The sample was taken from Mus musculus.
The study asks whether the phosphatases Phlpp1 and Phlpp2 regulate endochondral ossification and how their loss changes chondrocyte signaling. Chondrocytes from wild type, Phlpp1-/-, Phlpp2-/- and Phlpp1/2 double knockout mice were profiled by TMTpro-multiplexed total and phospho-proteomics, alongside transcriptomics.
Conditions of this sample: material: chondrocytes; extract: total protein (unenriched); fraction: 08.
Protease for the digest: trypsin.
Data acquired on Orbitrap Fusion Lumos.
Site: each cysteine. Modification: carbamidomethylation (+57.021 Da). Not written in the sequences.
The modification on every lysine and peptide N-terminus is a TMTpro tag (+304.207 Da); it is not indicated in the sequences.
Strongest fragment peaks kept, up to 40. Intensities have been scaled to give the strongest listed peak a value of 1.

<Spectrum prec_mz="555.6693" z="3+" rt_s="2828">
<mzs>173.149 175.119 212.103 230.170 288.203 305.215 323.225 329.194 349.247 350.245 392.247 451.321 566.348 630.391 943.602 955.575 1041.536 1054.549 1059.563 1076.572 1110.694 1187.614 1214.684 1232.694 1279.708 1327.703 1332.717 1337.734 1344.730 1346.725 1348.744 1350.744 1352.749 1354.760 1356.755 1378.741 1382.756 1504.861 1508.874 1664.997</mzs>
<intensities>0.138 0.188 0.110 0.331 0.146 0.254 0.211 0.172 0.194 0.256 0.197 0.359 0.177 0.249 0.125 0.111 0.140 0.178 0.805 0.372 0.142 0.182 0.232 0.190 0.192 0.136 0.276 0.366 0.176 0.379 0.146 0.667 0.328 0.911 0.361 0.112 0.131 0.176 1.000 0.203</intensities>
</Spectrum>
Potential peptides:
1. SVRPNLQDK, high, 90%
Modifications: only the fixed ones | Formula: C60[13C]14H127N17[15N]4O21 | Share of listed intensity explained: 15% | Backbone bonds with an ion: 3 of 8 | Observed mass: 1663.986 Da | Residues the ladder does not order: V2-Q7
Fragment annotation:
* 451.321 = y1
* 305.215 = cleaved tag
* 630.391 = b3-NH3
* 1214.684 = b8
* 1664.997 = precursor
* 392.247 = b1
* 566.348 = y2